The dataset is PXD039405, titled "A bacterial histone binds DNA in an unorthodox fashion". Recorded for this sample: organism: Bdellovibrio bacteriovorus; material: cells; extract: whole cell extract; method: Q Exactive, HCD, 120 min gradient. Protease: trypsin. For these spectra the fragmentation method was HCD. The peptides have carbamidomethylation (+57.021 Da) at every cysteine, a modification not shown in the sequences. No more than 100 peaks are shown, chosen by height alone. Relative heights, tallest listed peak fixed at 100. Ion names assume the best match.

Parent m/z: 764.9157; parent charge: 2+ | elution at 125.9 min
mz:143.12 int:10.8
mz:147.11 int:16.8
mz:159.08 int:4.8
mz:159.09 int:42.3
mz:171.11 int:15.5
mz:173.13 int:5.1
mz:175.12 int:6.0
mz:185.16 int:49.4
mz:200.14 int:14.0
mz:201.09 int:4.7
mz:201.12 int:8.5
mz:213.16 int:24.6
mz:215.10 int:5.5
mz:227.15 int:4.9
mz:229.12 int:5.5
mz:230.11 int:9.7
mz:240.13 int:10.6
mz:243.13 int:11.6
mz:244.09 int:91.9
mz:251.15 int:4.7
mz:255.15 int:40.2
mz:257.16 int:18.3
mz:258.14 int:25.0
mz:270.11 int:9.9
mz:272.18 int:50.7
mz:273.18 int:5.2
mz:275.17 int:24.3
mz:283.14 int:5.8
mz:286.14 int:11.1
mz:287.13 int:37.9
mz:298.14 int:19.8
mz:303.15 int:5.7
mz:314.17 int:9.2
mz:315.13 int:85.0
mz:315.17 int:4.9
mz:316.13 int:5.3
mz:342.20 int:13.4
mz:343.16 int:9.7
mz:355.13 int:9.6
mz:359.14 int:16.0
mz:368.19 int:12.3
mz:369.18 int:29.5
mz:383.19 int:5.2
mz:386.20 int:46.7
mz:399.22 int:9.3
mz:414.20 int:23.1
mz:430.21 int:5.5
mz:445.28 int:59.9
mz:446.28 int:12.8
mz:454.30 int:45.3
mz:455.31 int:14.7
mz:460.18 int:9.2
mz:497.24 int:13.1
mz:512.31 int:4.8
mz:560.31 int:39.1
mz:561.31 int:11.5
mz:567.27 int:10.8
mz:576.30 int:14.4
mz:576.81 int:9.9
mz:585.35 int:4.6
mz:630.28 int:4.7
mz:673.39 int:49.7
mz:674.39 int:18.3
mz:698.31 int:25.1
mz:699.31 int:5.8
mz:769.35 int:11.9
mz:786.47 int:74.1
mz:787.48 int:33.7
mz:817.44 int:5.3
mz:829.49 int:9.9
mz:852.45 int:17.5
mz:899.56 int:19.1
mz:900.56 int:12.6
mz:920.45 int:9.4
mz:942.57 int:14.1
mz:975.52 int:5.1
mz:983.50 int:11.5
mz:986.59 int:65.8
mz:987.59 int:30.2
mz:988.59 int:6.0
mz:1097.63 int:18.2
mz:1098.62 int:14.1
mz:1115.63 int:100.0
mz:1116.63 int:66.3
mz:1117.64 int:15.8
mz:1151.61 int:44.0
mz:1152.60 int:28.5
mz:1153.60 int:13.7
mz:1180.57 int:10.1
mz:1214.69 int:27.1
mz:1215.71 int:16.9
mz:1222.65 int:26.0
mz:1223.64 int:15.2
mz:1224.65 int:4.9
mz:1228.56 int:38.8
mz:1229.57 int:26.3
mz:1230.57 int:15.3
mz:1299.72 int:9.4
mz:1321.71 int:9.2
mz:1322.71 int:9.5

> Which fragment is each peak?
147.11: y1
275.17: y2
445.28: y4
560.31: y5
673.39: y6
786.47: y7
899.56: y8
986.59: y9
1115.63: y10
1214.69: y11
244.09: b3
315.13: b4
414.20: b5
630.28: b7
257.16: y2-H2O
258.14: y2-NH3
1097.63: y10-H2O
287.13: a4
386.20: a5
143.12: int AV-CO
171.11: int AV
173.13: int SI-CO
201.12: int SI
229.12: int VE
286.14: int DAV
342.20: int ILD
343.16: int GDAV
399.22: int ILDG
316.13: b4 isotope
446.28: y4 isotope
561.31: y5 isotope
674.39: y6 isotope
787.48: y7 isotope
900.56: y8 isotope
987.59: y9 isotope
988.59: y9 2nd isotope
1098.62: y10-H2O isotope
1116.63: y10 isotope
1117.64: y10 2nd isotope

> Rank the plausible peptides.
1) AGDAVESIILDGIQK: firm

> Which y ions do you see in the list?
y1, y2, y4, y5, y6, y7, y8, y9, y10 and y11.

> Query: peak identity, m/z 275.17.
The ion at m/z 275.17 is y2, corresponding to the last 2 residues (QK), charge 1+.